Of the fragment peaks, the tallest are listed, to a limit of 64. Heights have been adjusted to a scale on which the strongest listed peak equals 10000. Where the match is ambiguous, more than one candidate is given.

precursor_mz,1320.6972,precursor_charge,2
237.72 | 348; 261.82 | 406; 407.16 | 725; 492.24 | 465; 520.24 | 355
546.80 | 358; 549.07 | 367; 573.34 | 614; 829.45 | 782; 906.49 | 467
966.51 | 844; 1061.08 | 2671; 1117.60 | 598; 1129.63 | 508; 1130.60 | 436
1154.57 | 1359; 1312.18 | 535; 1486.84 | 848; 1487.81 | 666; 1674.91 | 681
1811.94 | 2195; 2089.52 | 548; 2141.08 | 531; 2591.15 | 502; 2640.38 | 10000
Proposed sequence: SFGDIPLVHGMPFISGIGIEALQNK (confidence 90%)
PTMs: none; Elemental formula: C121H190N30O34S; Cleavages seen: 7 of 24; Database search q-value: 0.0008
What each peak is: b4 = 407.16 | a5 = 492.24 | b5 = 520.24 | y5 = 573.34 | b8 = 829.45 | y17^2 = 906.49 | b9 = 966.51 | y20^2 = 1061.08 | y21^2 = 1117.60 | y11 = 1129.63 | b11 = 1154.57 | precursor-NH3^2 = 1312.18 | y14 = 1486.84 | y16 = 1674.91 | y17 = 1811.94

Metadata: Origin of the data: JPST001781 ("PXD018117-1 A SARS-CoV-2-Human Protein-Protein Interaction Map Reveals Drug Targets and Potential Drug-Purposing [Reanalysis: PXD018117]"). The enzyme used for digestion was trypsin. Run on Q Exactive Plus.